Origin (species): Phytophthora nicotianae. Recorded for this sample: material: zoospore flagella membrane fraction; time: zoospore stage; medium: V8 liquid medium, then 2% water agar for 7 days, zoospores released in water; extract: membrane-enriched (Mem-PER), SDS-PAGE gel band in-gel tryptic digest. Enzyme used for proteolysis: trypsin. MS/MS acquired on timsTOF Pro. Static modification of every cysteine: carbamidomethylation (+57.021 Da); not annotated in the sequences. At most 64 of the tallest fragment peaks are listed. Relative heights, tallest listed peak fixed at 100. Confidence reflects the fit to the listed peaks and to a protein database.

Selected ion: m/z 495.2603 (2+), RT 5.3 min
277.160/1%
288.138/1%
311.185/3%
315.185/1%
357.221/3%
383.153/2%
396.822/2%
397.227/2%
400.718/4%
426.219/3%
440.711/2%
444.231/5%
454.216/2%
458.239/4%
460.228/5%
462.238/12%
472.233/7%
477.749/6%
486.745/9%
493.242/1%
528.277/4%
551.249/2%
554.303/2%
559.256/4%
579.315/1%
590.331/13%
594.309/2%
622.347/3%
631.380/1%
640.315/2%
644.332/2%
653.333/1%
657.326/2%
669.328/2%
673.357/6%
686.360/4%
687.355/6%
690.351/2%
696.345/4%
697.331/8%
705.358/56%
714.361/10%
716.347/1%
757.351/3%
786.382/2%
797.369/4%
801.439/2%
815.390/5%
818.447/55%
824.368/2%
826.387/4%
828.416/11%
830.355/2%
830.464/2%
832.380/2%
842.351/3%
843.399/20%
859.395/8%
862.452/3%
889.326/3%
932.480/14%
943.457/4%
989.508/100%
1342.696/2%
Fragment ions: y3 (462.238) | y4 (590.331) | y5 (705.358) | y6 (818.447) | y7 (932.480) | b5 (528.277) | b6 (714.361) | b7 (843.399) | y3-H2O (444.231) | y5-H2O (687.355) | y6-H2O++ (400.718) | y7-NH3++ (458.239) | b4-NH3 (383.153) | b6-H2O (696.345) | b6-NH3 (697.331) | b7-NH3 (826.387) | a6 (686.360) | prec-NH3++ (486.745) | prec (989.508) | internal-KW (315.185) | internal-DKWE (559.256)
Ranking:
1. GNLDKWEK (prob. 99%)
PTMs: none
Theoretical neutral mass: 988.4978 Da
Mass error: +8.3 ppm
Matched intensity: 73%
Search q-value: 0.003
Residues the ladder does not order: none